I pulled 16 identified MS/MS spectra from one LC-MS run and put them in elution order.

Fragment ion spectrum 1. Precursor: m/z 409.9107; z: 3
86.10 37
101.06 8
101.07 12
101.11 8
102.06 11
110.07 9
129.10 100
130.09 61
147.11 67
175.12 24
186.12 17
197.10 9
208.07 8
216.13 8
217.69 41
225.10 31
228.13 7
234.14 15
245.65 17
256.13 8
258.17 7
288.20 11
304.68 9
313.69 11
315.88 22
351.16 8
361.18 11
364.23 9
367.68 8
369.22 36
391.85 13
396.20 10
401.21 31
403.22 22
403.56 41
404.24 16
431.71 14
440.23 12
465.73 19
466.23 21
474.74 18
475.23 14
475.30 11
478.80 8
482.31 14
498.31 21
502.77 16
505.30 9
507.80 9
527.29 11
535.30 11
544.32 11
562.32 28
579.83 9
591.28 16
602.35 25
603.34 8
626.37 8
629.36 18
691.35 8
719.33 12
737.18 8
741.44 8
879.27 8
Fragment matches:
86.10: imm L/I
101.07: imm Q
101.11: imm K
129.10: y1-18
130.09: y1-17
147.11: y1
186.12: a2
216.13: y2-18
234.14: y2
256.13: internal PTG
304.68: b5-18^2
313.69: b5^2
404.24: y4
498.31: b4
505.30: y5
507.80: y9^2
602.35: y6
626.37: b5
Candidate peptides:
#1 NVRKQPTGLSK, 99%
Chemical formula: C52H94N18O16 | Mass error: +0.6 ppm | Bond coverage: 7 of 10

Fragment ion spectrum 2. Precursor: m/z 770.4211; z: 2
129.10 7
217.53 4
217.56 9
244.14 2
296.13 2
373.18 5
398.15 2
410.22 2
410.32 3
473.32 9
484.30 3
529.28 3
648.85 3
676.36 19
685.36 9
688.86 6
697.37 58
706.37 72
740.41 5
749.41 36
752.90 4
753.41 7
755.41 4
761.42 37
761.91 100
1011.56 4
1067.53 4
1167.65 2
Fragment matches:
129.10: y1-18
244.14: b2
373.18: b3
473.32: y4
529.28: b4
648.85: y11^2
688.86: b12-17^2
697.37: b12^2
761.42: precursor-18^2
761.91: precursor-17^2
1011.56: y9
1067.53: b9
1167.65: y10
Candidate peptides:
#1 SRERPSQPEGLRK, 90%
Chemical formula: C63H110N24O21 | Mass error: -0.1 ppm | Bond coverage: 5 of 12

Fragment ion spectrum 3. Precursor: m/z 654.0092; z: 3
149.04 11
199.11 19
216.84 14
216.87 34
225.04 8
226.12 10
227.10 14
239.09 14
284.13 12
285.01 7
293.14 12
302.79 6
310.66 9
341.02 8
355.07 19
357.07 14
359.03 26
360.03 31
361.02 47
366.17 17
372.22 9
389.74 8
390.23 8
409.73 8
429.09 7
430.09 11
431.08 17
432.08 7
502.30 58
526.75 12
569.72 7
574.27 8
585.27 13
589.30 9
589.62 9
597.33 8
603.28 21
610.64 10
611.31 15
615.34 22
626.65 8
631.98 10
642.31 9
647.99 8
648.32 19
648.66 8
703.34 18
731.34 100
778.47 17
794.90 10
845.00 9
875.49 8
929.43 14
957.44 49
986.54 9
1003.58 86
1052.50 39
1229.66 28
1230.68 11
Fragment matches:
199.11: internal PE-28
226.12: internal QP
227.10: internal PE
284.13: b3-17
293.14: b7-18^2
366.17: b8^2
372.22: y3
389.74: y6^2
502.30: y8^2
585.27: b7-18
603.28: b7
615.34: y10^2
731.34: b8
778.47: y6
794.90: b15^2
957.44: b10
986.54: y8-17
1003.58: y8
1229.66: y10
Candidate peptides:
#1 SRGGGSTQPEPQHLRPQK, 90%
Chemical formula: C81H134N30O27 | Mass error: +1.2 ppm | Bond coverage: 5 of 17

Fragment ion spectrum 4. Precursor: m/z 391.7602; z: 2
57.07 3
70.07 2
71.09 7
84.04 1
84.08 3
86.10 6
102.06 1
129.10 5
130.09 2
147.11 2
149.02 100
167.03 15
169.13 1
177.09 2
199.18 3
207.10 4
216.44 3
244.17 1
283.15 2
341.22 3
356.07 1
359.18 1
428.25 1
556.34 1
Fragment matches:
70.07: imm P
84.08: imm K-17
86.10: imm L/I
129.10: y1-18
130.09: y1-17
147.11: y1
199.18: a2
244.17: y2
341.22: y3
428.25: y4
556.34: y5
Candidate peptides:
#1 LLKSPPK, 90%
Chemical formula: C37H67N9O9 | Mass error: -0.4 ppm | Bond coverage: 5 of 6

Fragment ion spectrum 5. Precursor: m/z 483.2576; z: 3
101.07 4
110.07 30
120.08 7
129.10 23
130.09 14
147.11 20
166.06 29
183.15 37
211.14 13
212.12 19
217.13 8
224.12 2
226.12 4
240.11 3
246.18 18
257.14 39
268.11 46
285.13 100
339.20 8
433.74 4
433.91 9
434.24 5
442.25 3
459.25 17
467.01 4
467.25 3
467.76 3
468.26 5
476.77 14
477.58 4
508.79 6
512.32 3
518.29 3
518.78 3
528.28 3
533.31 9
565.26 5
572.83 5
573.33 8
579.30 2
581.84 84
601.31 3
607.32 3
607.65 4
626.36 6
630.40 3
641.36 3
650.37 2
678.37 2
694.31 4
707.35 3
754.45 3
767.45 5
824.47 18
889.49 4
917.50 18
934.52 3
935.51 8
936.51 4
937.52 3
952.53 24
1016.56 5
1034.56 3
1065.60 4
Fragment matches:
129.10: y1-18
130.09: y1-17
147.11: y1
433.74: b7-17^2
442.25: b7^2
477.58: precursor-17^3
512.32: b4
565.26: y5
626.36: b5
694.31: y6
754.45: b6
Candidate peptides:
#1 LRELNKEMASEK, 90%
Chemical formula: C60H106N18O21S | Mass error: +0.6 ppm | Bond coverage: 5 of 11

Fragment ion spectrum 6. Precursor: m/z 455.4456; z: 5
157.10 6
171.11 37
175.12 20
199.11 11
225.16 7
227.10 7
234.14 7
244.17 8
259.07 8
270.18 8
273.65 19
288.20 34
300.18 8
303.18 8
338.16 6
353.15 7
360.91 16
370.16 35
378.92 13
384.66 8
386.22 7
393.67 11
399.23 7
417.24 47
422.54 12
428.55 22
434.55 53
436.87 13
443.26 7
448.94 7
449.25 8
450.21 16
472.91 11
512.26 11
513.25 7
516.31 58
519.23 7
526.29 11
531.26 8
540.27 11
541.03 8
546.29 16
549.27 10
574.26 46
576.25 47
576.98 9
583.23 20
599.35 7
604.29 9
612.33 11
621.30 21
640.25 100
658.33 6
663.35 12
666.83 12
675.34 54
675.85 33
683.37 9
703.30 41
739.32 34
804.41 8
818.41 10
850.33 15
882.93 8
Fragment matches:
171.11: b2
234.14: y2
273.65: y5^2
546.29: y5
621.30: y17^3
666.83: y12-17^2
675.34: y12^2
818.41: y15^2
882.93: y16^2
Candidate peptides:
#1 LGIKPESAQPHRPTTNPNTSK, 90%
Chemical formula: C97H161N31O32 | Mass error: -0.3 ppm | Bond coverage: 7 of 20

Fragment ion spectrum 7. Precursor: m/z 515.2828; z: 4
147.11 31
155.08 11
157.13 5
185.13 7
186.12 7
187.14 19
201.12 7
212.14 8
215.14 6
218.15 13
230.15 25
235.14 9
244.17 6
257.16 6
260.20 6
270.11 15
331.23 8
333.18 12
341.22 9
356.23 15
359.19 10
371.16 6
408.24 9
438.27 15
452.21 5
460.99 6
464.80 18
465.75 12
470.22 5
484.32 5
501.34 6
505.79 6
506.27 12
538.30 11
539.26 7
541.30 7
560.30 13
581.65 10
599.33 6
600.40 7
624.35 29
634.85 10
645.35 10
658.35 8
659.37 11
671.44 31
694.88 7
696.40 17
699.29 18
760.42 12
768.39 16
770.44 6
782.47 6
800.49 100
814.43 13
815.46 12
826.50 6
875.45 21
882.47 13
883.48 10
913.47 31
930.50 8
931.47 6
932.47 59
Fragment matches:
147.11: y1
244.17: y2
341.22: y3
438.27: y4
539.26: b5-18
645.35: y12^2
694.88: y13^2
760.42: b14^2
815.46: y15^2
Candidate peptides:
#1 QTAQQIVSHVQNKGTPPPK, 90%
Chemical formula: C89H148N28O28 | Mass error: +0.1 ppm | Bond coverage: 8 of 18
Probable co-eluting peptide: TKEAVQLLK, charge 2, m/z 515.32; its peaks: b2 230.15, y2 260.20, b3 359.19, y4 501.34, y6 671.44, b7 770.44, y7 800.49

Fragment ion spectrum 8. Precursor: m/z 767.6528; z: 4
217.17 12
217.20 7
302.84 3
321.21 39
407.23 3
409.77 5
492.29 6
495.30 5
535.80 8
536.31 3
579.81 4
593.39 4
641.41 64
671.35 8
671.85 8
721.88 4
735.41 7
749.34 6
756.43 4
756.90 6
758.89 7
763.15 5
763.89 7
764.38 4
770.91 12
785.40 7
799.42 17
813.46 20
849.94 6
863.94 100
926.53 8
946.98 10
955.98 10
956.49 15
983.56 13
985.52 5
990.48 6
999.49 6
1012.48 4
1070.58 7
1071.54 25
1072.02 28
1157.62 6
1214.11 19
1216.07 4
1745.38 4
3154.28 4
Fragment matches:
321.21: y5^2
407.23: y7^2
492.29: y9^2
495.30: internal PRLQ
535.80: y10^2
641.41: y5
671.35: y13^2
671.85: y13^2+i
756.43: y6
763.15: precursor-18^4
764.38: y15^2
770.91: b14^2
799.42: b15^2
813.46: y7
863.94: b16^2
926.53: y8
946.98: b18-18^2
955.98: b18^2
956.49: b18^2+i
983.56: y9
990.48: b19-18^2
999.49: b19^2
1070.58: y10
1071.54: b21^2
1157.62: y11
1214.11: b24^2
Candidate peptides:
#1 TLRQQTSSRPQASVGEPSSSGLGDPRLQK, 90%
Chemical formula: C126H215N43O46 | Mass error: +0.5 ppm | Bond coverage: 10 of 28

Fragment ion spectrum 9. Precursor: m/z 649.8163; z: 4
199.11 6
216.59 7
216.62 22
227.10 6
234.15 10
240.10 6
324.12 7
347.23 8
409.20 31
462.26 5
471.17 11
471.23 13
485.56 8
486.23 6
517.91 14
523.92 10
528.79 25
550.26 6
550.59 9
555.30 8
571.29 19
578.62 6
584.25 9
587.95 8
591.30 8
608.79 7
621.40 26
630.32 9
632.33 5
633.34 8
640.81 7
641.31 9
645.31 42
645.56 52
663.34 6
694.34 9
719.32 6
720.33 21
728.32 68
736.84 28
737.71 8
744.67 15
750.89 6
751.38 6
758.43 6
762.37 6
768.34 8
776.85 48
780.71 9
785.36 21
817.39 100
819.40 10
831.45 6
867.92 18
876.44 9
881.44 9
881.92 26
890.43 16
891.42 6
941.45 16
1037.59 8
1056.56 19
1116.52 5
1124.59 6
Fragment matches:
199.11: internal EP-28
227.10: internal EP
234.15: y2
240.10: b2-17
347.23: y3
409.20: y7^2
462.26: y4
471.17: internal PEED
523.92: b13^3
584.25: internal PEEDL
591.30: y5
645.31: precursor-18^4
645.56: precursor-17^4
663.34: internal PPLPEE
728.32: b12-17^2
736.84: b12^2
737.71: y19^3
776.85: b13-17^2
780.71: y20^3
785.36: b13^2
817.39: y7
881.44: b15-18^2
881.92: b15-17^2
890.43: b15^2
1116.52: b19-18^2
1124.59: y10
Candidate peptides:
#1 QQENMQRQSRGEPPLPEEDLSK, 90%
Chemical formula: C106H174N34O40S | Mass error: +0.5 ppm | Bond coverage: 9 of 21

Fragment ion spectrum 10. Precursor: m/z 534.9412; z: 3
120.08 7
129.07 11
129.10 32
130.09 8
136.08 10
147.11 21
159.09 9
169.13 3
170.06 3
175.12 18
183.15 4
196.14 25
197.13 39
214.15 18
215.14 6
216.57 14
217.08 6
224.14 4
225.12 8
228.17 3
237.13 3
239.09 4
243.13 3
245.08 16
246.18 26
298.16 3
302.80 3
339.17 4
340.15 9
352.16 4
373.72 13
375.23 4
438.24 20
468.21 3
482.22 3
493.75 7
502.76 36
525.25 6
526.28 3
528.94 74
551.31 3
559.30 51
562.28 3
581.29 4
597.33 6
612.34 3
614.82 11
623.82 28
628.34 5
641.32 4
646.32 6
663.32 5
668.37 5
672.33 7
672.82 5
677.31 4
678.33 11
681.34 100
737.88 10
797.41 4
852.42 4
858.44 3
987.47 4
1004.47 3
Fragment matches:
175.12: y1
214.15: a2
215.14: internal EL-28
217.08: internal DE-28
224.14: b2-18
225.12: b2-17
243.13: internal EL
245.08: internal DE
339.17: b3-18
340.15: b3-17
373.72: y6^2
375.23: y3
438.24: y7^2
468.21: b4-18
493.75: y8-18^2
502.76: y8^2
528.94: precursor-18^3
559.30: y9^2
581.29: b5-18
614.82: y10-18^2
623.82: y10^2
672.33: y11-18^2
672.82: y11-17^2
681.34: y11^2
737.88: y12^2
858.44: y7-17
Candidate peptides:
#1 QIDELEETNRSLR, 99%
Chemical formula: C65H111N21O26 | Mass error: +0.5 ppm | Bond coverage: 9 of 12

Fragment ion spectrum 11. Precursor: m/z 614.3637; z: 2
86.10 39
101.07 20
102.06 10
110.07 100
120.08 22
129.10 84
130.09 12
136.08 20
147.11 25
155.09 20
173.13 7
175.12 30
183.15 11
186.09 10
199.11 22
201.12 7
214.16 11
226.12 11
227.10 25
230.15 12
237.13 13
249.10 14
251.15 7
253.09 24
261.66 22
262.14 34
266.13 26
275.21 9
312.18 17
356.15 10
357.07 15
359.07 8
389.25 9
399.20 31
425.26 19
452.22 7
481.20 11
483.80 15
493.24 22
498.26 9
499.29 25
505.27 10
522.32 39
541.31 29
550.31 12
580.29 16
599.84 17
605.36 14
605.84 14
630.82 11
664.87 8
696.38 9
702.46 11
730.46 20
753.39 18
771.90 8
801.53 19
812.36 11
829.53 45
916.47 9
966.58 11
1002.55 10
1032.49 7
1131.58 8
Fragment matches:
86.10: imm L/I
110.07: imm H
120.08: imm F
129.10: y1-18
130.09: y1-17
147.11: y1
262.14: y2
399.20: y3
483.80: b8^2
498.26: y4
541.31: b9^2
605.36: precursor-18^2
605.84: precursor-17^2
702.46: a6
730.46: b6
801.53: a7
829.53: b7
966.58: b8
Candidate peptides:
#1 RILFSIVHDK, 90%
Chemical formula: C57H94N16O14 | Mass error: -0.6 ppm | Bond coverage: 4 of 9

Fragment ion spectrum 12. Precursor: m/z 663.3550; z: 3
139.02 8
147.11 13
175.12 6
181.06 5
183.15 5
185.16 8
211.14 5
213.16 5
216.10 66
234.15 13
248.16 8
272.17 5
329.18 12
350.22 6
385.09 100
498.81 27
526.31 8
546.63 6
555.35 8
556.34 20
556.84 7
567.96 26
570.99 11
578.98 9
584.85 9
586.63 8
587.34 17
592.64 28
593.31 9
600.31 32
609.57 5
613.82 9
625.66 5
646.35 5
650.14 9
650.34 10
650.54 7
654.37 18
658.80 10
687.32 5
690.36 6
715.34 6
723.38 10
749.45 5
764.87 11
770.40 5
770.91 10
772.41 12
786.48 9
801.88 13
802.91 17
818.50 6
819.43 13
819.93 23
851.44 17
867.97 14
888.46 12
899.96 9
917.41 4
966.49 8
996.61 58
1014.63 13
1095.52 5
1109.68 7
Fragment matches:
147.11: y1
185.16: a2
213.16: b2
234.15: y2
350.22: b3
592.64: y16^3
625.66: y17^3
764.87: b14^2
819.93: y15^2
888.46: y16^2
966.49: b9-17
Candidate peptides:
#1 IVHSSMTRAVETTDIISK, 90%
Chemical formula: C84H146N24O29S | Mass error: +1.2 ppm | Bond coverage: 6 of 17

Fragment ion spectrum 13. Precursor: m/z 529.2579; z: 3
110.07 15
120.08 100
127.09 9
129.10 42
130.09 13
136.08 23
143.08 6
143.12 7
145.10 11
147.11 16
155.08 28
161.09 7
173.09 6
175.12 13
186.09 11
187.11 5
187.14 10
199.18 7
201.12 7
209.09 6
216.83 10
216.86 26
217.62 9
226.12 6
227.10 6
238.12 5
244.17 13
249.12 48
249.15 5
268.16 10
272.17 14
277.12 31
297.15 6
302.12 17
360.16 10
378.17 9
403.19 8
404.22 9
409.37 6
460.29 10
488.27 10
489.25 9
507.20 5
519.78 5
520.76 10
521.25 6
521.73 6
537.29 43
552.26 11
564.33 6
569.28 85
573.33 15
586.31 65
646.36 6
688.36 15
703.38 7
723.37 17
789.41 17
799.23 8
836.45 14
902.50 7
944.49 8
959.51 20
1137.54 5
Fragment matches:
110.07: imm H
120.08: imm F
127.09: internal PG-28
145.10: internal TA-28
155.08: internal PG
173.09: internal TA
175.12: y1
226.12: internal APG
249.12: a2
277.12: b2
302.12: internal PGM[Oxidation]
360.16: b3-18
378.17: b3
489.25: y4
520.76: y9^2
537.29: y10-64^2
552.26: internal PGM[Oxidation]IH
569.28: y10^2
586.31: y5
723.37: y6
836.45: y7
1137.54: y10
Candidate peptides:
#1 FETAPGM[Oxidation]IHPGAWR, 99%
Chemical formula: C72H104N20O19S | Mass error: +0.7 ppm | Bond coverage: 9 of 13

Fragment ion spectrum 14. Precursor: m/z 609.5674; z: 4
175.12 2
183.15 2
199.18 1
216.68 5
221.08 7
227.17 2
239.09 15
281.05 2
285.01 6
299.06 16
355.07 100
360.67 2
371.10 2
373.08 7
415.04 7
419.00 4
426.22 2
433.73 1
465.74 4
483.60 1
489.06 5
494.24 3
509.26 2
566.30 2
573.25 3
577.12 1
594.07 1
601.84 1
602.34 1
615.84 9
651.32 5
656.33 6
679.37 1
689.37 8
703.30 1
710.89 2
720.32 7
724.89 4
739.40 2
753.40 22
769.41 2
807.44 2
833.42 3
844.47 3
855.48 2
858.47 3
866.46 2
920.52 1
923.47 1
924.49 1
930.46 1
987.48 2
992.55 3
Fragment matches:
175.12: y1
360.67: y5^2
426.22: y3
433.73: y7-64^2
465.74: y7^2
483.60: b13^3
494.24: y8^2
509.26: y4-64
566.30: b10^2
573.25: y4
615.84: b11^2
651.32: b5
656.33: y5-64
689.37: b12^2
703.30: y5-17
720.32: y5
724.89: b13^2
753.40: b14^2
769.41: y6-64
833.42: y6
858.47: b16^2
866.46: y7-64
930.46: y7
987.48: y8
Candidate peptides:
#1 HRLEDGRGPLVFAGPIFM[Oxidation]NHR, 99%
Chemical formula: C108H167N35O28S | Mass error: -1.5 ppm | Bond coverage: 11 of 20

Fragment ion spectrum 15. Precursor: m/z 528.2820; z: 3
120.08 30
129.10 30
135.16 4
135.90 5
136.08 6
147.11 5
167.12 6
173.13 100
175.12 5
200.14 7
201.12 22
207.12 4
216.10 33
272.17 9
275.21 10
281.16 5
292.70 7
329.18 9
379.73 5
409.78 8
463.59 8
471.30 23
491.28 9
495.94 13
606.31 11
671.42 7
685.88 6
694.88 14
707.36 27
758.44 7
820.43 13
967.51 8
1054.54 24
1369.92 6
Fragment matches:
120.08: imm F
129.10: y1-18
147.11: y1
173.13: a2
201.12: b2
216.10: internal TN
275.21: y2
329.18: internal LTN
491.28: y4
606.31: y5
707.36: y6
820.43: y7
967.51: y8
1054.54: y9
Candidate peptides:
#1 SLTNLSFLTDSEKK, 99%
Chemical formula: C69H115N17O25 | Mass error: -0.5 ppm | Bond coverage: 9 of 13

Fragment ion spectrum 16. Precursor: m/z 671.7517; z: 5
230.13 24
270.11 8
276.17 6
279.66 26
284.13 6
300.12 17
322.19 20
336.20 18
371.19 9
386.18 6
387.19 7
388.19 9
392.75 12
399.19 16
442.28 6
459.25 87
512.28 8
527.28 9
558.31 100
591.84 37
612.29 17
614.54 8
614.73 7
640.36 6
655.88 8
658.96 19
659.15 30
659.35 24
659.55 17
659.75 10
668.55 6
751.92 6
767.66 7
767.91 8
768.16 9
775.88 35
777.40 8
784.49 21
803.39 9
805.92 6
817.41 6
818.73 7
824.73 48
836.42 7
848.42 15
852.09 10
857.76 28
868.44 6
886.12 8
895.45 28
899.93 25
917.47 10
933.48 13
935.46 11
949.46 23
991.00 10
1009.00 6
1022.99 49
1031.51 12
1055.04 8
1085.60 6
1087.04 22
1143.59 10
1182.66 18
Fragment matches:
230.13: y3^2
270.11: b3-18
276.17: internal FK
279.66: y4^2
300.12: internal PSD
322.19: y2
336.20: y5^2
392.75: y6^2
399.19: internal PSDV
442.28: y7^2
459.25: y3
512.28: internal PSDVL
558.31: y4
591.84: y10^2
612.29: b12^2
655.88: y11^2
658.96: precursor-64^5
659.15: precursor-64^5+i
659.35: precursor-64^5+2i
659.55: precursor-64^5+3i
775.88: b15^2
817.41: b16-18^2
824.73: b23^3
857.76: b24^3
895.45: b25^3
899.93: b17^2
949.46: b18^2
1022.99: b19^2
1085.60: y9
1087.04: b20^2
1182.66: y10
Candidate peptides:
#1 ASEPAGGPRREDIVDTM[Oxidation]VFKPSDVLLVHFR, 90%
Chemical formula: C148H236N42O45S | Mass error: +0.9 ppm | Bond coverage: 13 of 29

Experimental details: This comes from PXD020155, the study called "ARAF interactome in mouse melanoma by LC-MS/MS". Species of origin: Mus musculus. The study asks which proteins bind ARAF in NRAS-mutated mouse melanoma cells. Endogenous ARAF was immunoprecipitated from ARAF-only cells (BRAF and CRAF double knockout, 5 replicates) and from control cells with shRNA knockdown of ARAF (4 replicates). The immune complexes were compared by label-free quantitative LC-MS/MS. Experimental condition: strain: NRAS-mutated mouse melanoma cells; material: cultured melanoma cells; medium: HAM F-12 with 10% fetal bovine serum; extract: anti-ARAF immunoprecipitation, on-bead tryptic digest. Cleaved with trypsin. Mass spectrometer Q Exactive HF-X, fragmentation HCD.